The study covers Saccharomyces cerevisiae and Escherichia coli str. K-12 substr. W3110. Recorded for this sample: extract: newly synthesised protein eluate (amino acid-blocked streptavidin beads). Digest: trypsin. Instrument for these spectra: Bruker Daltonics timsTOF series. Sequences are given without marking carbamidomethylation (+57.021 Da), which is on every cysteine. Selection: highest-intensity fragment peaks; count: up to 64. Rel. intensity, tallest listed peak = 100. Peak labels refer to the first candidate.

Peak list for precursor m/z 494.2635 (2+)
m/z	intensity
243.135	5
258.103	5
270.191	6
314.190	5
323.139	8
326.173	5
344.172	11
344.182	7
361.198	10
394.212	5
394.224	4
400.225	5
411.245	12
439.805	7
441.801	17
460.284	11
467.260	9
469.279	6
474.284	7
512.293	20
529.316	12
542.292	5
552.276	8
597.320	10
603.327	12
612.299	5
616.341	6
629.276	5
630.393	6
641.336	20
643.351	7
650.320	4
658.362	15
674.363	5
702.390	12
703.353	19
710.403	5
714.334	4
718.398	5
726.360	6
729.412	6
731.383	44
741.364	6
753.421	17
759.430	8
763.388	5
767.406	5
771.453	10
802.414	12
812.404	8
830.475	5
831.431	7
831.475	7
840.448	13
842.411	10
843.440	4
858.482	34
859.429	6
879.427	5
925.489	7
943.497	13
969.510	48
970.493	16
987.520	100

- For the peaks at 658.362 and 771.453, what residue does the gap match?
  Gap: 113.091 | Match: leucine or isoleucine (L/I) | Residue mass: 113.084

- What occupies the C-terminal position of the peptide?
  Arginine (R).

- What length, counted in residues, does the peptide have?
  Residue count: 8.

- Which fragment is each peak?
  529.316 y4 | 658.362 y5 +E | 771.453 y6 +L | 858.482 y7 +S | 314.190 y2-NH3 | 411.245 y3-NH3 | 512.293 y4-NH3 | 641.336 y5-NH3 | 987.520 precursor

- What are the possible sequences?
  ESLETPRR
ID confidence: very strong